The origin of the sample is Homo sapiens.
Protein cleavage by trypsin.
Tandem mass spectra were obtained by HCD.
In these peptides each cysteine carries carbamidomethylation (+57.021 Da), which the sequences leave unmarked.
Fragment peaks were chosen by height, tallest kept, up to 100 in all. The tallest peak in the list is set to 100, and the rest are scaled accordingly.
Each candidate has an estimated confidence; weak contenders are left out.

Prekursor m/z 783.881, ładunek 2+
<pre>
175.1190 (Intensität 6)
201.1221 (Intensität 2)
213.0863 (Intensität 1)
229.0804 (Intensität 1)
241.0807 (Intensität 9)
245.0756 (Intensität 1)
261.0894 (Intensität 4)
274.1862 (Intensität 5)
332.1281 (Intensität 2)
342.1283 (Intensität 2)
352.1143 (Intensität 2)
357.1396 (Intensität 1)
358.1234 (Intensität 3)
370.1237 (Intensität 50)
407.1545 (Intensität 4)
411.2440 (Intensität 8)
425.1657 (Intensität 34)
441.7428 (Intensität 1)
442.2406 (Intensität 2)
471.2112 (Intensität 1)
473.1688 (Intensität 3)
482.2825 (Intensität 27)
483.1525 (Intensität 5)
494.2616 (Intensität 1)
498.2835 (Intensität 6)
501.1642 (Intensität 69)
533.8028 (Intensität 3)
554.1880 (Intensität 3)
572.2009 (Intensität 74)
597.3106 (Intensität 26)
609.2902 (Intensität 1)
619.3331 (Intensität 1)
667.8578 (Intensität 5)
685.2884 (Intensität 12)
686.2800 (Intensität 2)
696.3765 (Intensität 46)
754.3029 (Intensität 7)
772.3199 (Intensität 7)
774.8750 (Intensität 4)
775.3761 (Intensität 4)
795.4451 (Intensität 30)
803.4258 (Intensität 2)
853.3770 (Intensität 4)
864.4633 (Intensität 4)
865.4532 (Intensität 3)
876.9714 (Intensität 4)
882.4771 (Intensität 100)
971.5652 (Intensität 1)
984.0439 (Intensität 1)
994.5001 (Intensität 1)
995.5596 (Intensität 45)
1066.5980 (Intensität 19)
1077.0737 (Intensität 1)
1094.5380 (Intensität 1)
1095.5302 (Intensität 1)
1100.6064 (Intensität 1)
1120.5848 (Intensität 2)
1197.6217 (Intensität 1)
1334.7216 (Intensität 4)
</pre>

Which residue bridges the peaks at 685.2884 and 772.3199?
Peak-to-peak difference 87.0315; matches serine (S), residue mass 87.0320.

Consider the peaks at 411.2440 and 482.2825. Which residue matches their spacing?
The gap amounts to 71.0385; the matching residue is alanine (A) at residue mass 71.0371.

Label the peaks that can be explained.
175.1190 [y1 +R], 274.1862 [y2 +V], 411.2440 [y3 +H], 482.2825 [y4 +A], 597.3106 [y5 +D], 696.3765 [y6 +V], 795.4451 [y7 +V], 882.4771 [y8 +S], 441.7428 [y8++], 995.5596 [y9 +L], 498.2835 [y9++], 1066.5980 [y10 +A], 533.8028 [y10++], 241.0807 [b2 +[Gln->pyro-Glu]-QE], 370.1237 [b3 +E], 501.1642 [b4 +M], 572.2009 [b5 +A], 685.2884 [b6 +L], 772.3199 [b7 +S], 864.4633 [y8-H2O], 865.4532 [y8-NH3], 352.1143 [b3-H2O], 483.1525 [b4-H2O], 554.1880 [b5-H2O], 754.3029 [b7-H2O], 853.3770 [b8-H2O], 213.0863 [a2], 342.1283 [a3], 473.1688 [a4], 774.8750 [p-H2O++], 201.1221 [int LS], 261.0894 [int EM], 332.1281 [int EMA], 775.3761 [p-H2O++ isotope]

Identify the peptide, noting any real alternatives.
[Gln->pyro-Glu]-QEEMALSVVDAHVR
Assignment confidence: high, 99%
Competing matches: none in contention